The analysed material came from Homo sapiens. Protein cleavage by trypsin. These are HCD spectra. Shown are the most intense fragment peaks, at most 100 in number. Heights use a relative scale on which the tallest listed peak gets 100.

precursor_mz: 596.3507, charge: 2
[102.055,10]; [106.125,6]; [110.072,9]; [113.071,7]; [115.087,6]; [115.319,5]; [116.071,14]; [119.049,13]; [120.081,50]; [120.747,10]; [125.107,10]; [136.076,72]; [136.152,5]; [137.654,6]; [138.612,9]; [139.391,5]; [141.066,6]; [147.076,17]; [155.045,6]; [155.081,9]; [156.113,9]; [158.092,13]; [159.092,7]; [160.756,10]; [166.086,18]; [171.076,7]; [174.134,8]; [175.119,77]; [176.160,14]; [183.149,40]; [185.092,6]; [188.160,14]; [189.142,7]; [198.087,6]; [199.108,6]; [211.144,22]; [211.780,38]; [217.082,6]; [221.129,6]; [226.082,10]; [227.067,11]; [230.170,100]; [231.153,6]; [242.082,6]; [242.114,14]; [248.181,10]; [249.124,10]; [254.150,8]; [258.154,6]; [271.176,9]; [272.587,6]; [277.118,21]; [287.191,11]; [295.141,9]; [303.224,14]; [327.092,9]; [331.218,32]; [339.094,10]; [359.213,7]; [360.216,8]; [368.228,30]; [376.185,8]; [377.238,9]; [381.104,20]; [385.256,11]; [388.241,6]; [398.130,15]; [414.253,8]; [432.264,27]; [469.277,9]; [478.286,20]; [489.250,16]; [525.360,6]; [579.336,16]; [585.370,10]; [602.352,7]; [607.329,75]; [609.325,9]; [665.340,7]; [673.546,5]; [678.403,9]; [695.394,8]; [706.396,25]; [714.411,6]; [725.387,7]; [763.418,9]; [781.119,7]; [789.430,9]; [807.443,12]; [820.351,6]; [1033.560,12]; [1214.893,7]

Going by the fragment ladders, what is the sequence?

The precursor is at m/z 596.3507, its charge is 2+, and its neutral mass is 1190.687 Da.

With water plus a proton (19.018) as the starting point, the y ladder from the C-terminus reads:
y1 175.119: +156.101 = R
y3 385.256: +210.137 = a gap consistent with L/I + P
y5 585.370: +200.114 = a gap consistent with L/I + S, or T + V
y6 714.411: +129.041 = E
Gap from the last y ion to MH+: 477.28 = a gap consistent with F + T, after taking off the terminal +229.16

The b series goes from the N-terminus, and its starting value is a proton (1.007):
b1 331.218: +330.211 = T with the terminal +229.16
b2 478.286: +147.068 = F
b3 607.329: +129.043 = E
b4 706.396: +99.067 = V
b5 807.443: +101.047 = T
From the last b ion to the whole peptide (MH+ - H2O): 366.24 = a stretch that the mass alone does not identify

Together the steps give [+229.1629]-TFEVT<gap 210.137>R, with each open stretch written as its mass.

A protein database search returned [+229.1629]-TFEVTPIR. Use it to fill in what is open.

- PI: calculated 210.137, observed 210.137
Its calculated mass is 1190.686 Da, and the precursor gives 1190.687.

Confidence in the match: very strong, 99%
Annotated peaks: 230.170 intact tag; 175.119 y1; 607.329 b3; 120.081 F immonium; 331.218 b1; 368.228 y3-NH3; 706.396 b4; 478.286 b2; 579.336 a3; 303.224 a1; 158.092 y1-NH3; 807.443 b5; 385.256 y3; 585.370 y5; 102.055 E immonium; 469.277 y4-NH3; 678.403 a4; 271.176 y2-NH3; 789.430 b5-H2O; 376.185 internal FEV; 714.411 y6